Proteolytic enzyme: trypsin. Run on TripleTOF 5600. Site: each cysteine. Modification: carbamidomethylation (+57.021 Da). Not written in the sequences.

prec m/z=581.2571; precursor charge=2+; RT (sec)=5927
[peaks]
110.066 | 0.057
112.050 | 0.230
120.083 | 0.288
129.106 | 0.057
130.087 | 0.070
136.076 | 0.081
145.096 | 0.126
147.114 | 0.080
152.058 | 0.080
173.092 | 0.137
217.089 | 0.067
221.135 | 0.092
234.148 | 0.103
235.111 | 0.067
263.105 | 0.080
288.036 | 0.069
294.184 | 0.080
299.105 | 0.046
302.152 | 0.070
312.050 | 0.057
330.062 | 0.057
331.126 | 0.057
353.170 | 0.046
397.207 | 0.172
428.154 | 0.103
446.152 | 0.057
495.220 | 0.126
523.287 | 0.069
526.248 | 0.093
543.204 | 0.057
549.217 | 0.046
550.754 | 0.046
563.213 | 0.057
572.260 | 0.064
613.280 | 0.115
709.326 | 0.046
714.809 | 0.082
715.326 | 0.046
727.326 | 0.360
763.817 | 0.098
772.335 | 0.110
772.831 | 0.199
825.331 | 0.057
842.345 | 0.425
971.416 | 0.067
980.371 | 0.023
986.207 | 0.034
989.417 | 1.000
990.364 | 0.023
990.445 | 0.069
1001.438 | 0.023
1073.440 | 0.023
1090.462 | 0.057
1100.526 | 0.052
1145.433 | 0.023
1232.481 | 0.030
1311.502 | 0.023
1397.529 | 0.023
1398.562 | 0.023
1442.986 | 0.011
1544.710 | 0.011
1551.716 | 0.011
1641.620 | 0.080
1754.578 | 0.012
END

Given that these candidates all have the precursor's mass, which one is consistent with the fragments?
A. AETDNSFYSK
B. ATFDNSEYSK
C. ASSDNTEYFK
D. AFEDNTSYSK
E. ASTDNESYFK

Choice B (ATFDNSEYSK). b and y ion matches: 4 for A, 11 for B, 3 for C, 4 for D and 3 for E.

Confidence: 99%
Fragment assignments:
147.11: y1 +K
234.15: y2 +S
397.21: y3 +Y
526.25: y4 +E
613.28: y5 +S
727.33: y6 +N
842.35: y7 +D
989.42: y8 +F
495.22: y8^2+
1090.46: y9 +T
173.09: b2 +AT
130.09: y1-17
709.33: y6-18
825.33: y7-17
971.42: y8-18
1073.44: y9-17
302.15: b3-18
145.10: a2
572.26: p-18^2+
331.13: NSE internal
446.15: DNSE internal
120.08: F immonium
136.08: Y immonium